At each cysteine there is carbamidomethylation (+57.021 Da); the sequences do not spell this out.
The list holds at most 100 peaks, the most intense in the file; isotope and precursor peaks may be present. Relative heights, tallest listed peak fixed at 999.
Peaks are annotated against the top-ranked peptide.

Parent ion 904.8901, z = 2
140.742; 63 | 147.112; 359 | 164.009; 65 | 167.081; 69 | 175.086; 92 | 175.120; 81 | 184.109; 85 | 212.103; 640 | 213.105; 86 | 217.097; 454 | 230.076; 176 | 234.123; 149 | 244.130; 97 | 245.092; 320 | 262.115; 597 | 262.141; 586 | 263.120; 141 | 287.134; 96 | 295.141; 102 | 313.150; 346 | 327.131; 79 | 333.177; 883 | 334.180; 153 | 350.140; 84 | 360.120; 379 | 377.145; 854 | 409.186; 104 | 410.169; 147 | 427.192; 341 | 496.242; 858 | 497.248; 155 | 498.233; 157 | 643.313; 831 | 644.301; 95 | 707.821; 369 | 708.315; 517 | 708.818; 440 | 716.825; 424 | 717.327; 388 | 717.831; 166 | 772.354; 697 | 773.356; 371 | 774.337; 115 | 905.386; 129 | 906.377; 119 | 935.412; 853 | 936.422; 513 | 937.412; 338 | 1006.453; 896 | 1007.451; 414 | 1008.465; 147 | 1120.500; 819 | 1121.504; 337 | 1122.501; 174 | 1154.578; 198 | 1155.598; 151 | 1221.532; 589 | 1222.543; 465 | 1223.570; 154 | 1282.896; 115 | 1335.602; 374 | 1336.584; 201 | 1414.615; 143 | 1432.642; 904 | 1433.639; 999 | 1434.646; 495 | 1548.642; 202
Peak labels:
* 147.112 = y1
* 184.109 = int(PN-CO)
* 212.103 = int(PN)
* 213.105 = int(PN) isotope
* 230.076 = int(ND)
* 234.123 = a2
* 244.130 = y2-H2O
* 245.092 = b2-NH3
* 262.115 = b2
* 262.141 = y2
* 263.120 = b2 isotope
* 287.134 = int(TNA)
* 295.141 = int(PNT-H2O)
* 313.150 = int(PNT)
* 327.131 = int(NDP)
* 333.177 = y3
* 334.180 = y3 isotope
* 360.120 = b3-NH3
* 377.145 = b3
* 427.192 = int(PNTN)
* 496.242 = y4
* 497.248 = y4 isotope
* 498.233 = int(PNTNA)
* 643.313 = y5
* 707.821 = y12-H2O 2+
* 708.315 = y12-NH3 2+
* 708.818 = y12-NH3 2+ isotope
* 716.825 = y12 2+
* 717.327 = y12 2+ isotope
* 717.831 = y12 2+ 2nd isotope
* 772.354 = y6
* 773.356 = y6 isotope
* 774.337 = y13 2+
* 935.412 = y7
* 936.422 = y7 isotope
* 1006.453 = y8
* 1007.451 = y8 isotope
* 1120.500 = y9
* 1121.504 = y9 isotope
* 1122.501 = y9 2nd isotope
* 1221.532 = y10
* 1222.543 = y10 isotope
* 1335.602 = y11
* 1414.615 = y12-H2O
* 1432.642 = y12
* 1433.639 = y12 isotope
* 1434.646 = y12 2nd isotope
Top hit: FNDPNTNAYEFYADK (firm)
Molecular formula: C82H109N19O28
Error: -1.8 ppm
Intensity explained: 87%
Bonds covered: 13 of 14
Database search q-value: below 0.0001
Source protein: Aminopeptidase N (B9G79_06635, A0A1Z3N738)
Location: 799-813
Organism: Bdellovibrio bacteriovorus

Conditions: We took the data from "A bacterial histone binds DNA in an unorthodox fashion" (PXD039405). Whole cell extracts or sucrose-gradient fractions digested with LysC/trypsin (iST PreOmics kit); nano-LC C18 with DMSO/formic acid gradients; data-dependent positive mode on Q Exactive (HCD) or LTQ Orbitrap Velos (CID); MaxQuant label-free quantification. Sample conditions: organism: Bdellovibrio bacteriovorus; material: cells; extract: whole cell extract; method: Q Exactive, HCD, 120 min gradient. Protease used: trypsin. Precursors were fragmented using HCD.